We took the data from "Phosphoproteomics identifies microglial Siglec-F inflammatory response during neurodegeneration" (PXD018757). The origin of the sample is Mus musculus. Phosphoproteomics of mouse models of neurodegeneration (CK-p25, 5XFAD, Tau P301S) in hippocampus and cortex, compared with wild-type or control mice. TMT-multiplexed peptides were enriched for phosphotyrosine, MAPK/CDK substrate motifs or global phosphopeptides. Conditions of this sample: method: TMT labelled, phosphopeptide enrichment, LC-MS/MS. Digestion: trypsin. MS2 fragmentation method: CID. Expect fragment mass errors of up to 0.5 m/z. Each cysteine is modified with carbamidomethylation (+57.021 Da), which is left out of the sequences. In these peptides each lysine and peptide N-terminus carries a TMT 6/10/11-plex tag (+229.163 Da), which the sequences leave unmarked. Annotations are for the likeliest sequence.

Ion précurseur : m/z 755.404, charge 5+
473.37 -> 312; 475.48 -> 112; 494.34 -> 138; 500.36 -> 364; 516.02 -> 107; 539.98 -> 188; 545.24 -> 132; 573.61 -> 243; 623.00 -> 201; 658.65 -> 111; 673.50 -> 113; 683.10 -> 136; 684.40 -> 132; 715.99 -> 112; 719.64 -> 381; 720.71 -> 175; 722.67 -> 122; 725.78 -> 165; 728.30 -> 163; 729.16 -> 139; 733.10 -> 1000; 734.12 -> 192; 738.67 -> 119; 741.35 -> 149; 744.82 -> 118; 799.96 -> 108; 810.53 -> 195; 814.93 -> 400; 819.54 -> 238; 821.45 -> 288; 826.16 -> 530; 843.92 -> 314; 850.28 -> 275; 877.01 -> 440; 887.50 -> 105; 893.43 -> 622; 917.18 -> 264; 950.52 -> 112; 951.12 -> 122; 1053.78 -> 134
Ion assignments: {"y2 +PK": 473.37, "y5^2 +EAK": 516.02, "y6^2 +D": 573.61, "y7^2 +V": 623.00, "y8^2 +A": 658.65, "y9^2 +D": 715.99, "y16^3": 821.45, "y18^3 +ES": 893.43, "b3 +AAQ": 500.36, "b14^2": 799.96}
Interpretation: AAQPPTETAESSQAEEEKDAVDEAKPK
Confidence in the match: 99%
PTMs: only the fixed ones; Elemental formula: C150[13C]16H270N36[15N]4O58; Calculated mass: 3771.9826 Da; Protein's organism: Mus musculus